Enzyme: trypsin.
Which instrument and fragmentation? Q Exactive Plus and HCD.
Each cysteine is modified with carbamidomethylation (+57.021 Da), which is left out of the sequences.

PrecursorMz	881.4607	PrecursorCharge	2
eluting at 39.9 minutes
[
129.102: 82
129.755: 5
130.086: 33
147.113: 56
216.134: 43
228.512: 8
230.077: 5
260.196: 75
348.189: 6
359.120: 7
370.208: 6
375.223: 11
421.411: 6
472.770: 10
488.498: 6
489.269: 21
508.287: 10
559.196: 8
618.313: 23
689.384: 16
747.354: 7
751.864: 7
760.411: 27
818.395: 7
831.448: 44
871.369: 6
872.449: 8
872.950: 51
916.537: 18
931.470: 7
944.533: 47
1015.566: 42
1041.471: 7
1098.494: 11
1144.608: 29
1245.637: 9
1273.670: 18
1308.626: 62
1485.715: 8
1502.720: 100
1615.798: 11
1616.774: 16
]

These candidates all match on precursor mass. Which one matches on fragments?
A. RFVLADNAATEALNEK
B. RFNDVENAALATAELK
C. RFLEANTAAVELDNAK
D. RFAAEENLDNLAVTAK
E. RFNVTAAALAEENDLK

Choice E (RFNVTAAALAEENDLK). b and y ions matched in the spectrum: 2 for A, 5 for B, 2 for C, 7 for D and 21 for E.

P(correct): 99%
Peak annotations:
147.11	y1+
260.20	y2+
375.22	y3+
489.27	y4+
618.31	y5+
747.35	y6+
818.40	y7+
931.47	y8+
1245.64	y12+
689.38	b6+
760.41	b7+
831.45	b8+
944.53	b9+
472.77	b9++
1015.57	b10+
508.29	b10++
1144.61	b11+
1273.67	b12+
1502.72	b14+
751.86	b14++
1615.80	b15+
129.10	y1-H2O+
130.09	y1-NH3+
1485.72	b14-NH3+
916.54	a9+
872.45	parent-H2O++
872.95	parent-NH3++
230.08	int ND
359.12	int END